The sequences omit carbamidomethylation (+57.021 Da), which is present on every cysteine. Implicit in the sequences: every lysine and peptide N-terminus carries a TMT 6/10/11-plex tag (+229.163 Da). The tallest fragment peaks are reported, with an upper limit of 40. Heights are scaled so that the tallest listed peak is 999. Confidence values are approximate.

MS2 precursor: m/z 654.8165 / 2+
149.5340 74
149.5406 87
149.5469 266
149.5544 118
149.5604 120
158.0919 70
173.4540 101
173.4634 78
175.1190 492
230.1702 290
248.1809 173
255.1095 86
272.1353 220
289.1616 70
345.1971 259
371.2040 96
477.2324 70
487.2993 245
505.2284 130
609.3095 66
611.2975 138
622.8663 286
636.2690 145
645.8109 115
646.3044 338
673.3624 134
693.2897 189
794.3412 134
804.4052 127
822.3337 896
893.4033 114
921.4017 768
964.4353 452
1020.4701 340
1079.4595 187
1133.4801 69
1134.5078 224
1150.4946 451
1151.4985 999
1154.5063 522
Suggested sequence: DCMGEVVNR [0.99]
PTMs: only the fixed ones; Monoisotopic mass: 1307.6165 Da; Precursor error: +1.5 ppm; Intensity explained: 61%; Observed mass: 1307.618 Da
Peak annotations:
158.0919	y1-NH3+
175.1190	y1+
230.1702	cleaved tag
272.1353	y2-NH3+
289.1616	y2+
345.1971	b1+
371.2040	y3-NH3+
477.2324	a2+
487.2993	y4+
505.2284	b2+
636.2690	b3+
645.8109	p-H2O++
646.3044	p-NH3++
673.3624	y6+
693.2897	b4+
794.3412	a5+
804.4052	y7+
822.3337	b5+
893.4033	a6+
921.4017	b6+
964.4353	y8+
1020.4701	b7+
1134.5078	b8+

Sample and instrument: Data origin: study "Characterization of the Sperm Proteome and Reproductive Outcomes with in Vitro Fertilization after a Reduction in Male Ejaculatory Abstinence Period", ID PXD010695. The sample derives from Homo sapiens. Sample details: material: sperm from semen; clinical group: normal. Protein cleavage by trypsin. Spectra from Orbitrap Fusion, fragmentation method HCD.